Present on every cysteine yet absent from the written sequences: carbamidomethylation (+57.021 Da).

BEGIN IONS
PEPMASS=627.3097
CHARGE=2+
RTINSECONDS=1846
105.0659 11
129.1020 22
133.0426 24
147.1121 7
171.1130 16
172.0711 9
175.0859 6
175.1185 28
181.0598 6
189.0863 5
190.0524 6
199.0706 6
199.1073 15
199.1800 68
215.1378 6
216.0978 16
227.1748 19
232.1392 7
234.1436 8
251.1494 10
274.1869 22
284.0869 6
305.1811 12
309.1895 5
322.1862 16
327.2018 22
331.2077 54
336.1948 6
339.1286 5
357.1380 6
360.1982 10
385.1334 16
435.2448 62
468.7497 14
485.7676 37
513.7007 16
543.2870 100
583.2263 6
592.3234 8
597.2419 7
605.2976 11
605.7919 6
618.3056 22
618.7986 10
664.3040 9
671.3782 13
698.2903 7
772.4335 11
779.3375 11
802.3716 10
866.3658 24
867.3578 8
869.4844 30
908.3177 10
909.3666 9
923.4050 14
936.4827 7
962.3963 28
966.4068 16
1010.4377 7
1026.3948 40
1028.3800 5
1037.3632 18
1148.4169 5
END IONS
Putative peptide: (pyro)-QGDTPTKPDVGR [0.99]
PTMs: cyclisation to pyroglutamate on the N-terminus
Precursor mass error: +0.1 ppm
Share of listed intensity explained: 43%
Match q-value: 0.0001
From protein: non-specific serine/threonine protein kinase (AXG93_2587s1380, A0A176WSA1)
Location: 18-29
Organism: Marchantia polymorpha
Peaks accounted for: y1 at 175.1185, y2 at 232.1392, y3 at 331.2077, y5 at 543.2870, y6 at 671.3782, y6++ at 336.1948, y7 at 772.4335, y8 at 869.4844, y8++ at 435.2448, y9++ at 485.7676, b3 at 284.0869, b4 at 385.1334, b9 at 923.4050, a4 at 357.1380, prec-H2O++ at 618.3056, prec-NH3++ at 618.7986, internal PTK-H2O at 309.1895, internal PTK at 327.2018
Likely interfering peptide: LICSDQM(ox)DVR, 2+, precursor 626.79. Ions: b2 at 227.1748, y2 at 274.1869, y5 at 664.3040, y6 at 779.3375, y7 at 866.3658, y8 at 1026.3948

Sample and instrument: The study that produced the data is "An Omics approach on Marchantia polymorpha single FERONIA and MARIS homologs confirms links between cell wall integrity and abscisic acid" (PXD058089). Sample organism: Marchantia polymorpha. Recorded for this sample: run type: fraction series; material: thallus with rhizoids; pooled conditions: Tak-1, Tak-2, Mpfer-1, Mpmri-1; extract: strong cation exchange fractionation; fraction: SCX fraction 5. The proteins were cleaved with trypsin. The measurements used Q Exactive Plus as the mass spectrometer and HCD for fragmentation.